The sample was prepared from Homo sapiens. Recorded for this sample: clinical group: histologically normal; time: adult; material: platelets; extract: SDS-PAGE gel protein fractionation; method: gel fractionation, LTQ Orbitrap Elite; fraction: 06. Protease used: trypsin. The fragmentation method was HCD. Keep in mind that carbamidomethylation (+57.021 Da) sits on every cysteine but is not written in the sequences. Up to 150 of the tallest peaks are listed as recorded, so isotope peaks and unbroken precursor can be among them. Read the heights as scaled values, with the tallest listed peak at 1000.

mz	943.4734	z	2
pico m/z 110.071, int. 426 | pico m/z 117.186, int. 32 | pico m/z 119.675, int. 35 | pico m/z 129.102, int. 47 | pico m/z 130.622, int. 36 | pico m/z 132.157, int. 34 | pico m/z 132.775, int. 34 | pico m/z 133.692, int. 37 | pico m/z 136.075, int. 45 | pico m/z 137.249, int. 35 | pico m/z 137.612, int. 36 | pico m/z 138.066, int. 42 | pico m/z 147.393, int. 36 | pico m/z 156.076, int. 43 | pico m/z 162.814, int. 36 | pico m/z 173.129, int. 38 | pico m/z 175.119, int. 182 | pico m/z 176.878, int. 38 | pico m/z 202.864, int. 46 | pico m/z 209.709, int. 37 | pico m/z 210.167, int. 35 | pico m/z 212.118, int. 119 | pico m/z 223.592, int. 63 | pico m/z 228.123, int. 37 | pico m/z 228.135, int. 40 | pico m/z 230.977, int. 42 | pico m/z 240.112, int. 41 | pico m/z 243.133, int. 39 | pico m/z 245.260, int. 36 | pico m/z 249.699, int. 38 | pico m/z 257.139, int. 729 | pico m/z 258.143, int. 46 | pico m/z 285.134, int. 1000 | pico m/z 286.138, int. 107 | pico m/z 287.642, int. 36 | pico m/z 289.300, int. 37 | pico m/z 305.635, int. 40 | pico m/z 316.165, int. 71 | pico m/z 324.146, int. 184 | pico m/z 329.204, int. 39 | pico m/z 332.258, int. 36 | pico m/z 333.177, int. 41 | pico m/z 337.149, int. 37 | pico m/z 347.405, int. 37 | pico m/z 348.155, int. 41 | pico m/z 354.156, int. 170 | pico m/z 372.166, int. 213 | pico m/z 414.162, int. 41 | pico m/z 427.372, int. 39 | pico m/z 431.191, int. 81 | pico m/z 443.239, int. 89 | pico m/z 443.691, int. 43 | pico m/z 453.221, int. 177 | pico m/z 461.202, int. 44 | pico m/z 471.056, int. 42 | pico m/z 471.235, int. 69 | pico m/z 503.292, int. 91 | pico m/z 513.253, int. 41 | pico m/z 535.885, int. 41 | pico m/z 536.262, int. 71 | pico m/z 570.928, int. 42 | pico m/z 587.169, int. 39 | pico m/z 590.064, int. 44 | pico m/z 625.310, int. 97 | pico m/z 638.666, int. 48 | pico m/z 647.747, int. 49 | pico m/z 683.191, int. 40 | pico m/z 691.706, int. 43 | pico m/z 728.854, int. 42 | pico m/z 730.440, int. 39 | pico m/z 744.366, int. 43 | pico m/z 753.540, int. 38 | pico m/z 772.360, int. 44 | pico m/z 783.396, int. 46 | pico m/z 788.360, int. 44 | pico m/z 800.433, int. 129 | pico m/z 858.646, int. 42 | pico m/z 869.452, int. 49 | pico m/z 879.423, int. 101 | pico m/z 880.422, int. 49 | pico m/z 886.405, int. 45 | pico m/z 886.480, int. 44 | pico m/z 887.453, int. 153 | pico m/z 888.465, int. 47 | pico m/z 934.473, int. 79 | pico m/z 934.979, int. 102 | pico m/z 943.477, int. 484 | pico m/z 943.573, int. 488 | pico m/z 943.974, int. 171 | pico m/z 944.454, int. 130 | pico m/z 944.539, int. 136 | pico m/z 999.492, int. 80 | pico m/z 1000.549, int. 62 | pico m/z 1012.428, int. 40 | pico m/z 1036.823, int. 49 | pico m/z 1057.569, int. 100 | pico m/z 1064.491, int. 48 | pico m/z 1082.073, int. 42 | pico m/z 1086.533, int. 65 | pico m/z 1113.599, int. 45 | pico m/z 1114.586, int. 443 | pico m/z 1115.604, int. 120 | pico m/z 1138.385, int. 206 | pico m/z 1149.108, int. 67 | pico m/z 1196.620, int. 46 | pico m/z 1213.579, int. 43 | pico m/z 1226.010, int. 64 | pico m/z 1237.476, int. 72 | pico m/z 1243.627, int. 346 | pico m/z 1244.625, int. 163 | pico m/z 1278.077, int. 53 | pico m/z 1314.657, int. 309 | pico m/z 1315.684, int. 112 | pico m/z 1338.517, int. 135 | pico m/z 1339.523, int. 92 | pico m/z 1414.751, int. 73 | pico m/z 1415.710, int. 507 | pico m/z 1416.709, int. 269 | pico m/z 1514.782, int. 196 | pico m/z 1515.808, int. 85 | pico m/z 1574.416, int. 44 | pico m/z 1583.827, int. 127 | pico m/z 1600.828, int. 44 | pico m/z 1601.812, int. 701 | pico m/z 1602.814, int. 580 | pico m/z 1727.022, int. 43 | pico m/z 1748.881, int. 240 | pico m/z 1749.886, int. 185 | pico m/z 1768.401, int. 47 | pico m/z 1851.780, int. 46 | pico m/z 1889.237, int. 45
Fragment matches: 110.071 -> immonium H | 175.119 -> y1 | 228.135 -> internal-GGL | 257.139 -> a2 | 258.143 -> internal-GLS | 285.134 -> b2 | 286.138 -> b2 13C | 354.156 -> b3-H2O | 372.166 -> b3 | 443.239 -> a4 | 453.221 -> b4-H2O | 471.235 -> b4 | 503.292 -> y5 | 625.310 -> b6-H2O | 744.366 -> a7 | 772.360 -> b7 | 783.396 -> y8-NH3 | 800.433 -> y8 | 869.452 -> y9-H2O | 886.405 -> b9 | 887.453 -> y9 | 888.465 -> y9 13C | 934.473 -> precursor-H2O 2+ | 934.979 -> precursor-H2O 2+ 13C | 943.477 -> precursor 2+ | 943.974 -> precursor 2+ 13C | 999.492 -> b10 | 1000.549 -> y10 | 1057.569 -> y11 | 1086.533 -> b11 | 1114.586 -> y12 | 1243.627 -> y13 | 1244.625 -> y13 13C | 1314.657 -> y14 | 1415.710 -> y15 | 1416.709 -> y15 13C | 1514.782 -> y16 | 1601.812 -> y17 | 1602.814 -> y17 13C | 1748.881 -> y18 | 1749.886 -> y18 13C
Proposed peptide: HFSVTAEGGLSPAQ[Deamidated]VTGAR, probability 0.99
Modifications: deamidation on Q14
Chemical formula: C81H128N24O28
Monoisotopic mass: 1884.9330 Da
Protein's organism: Homo sapiens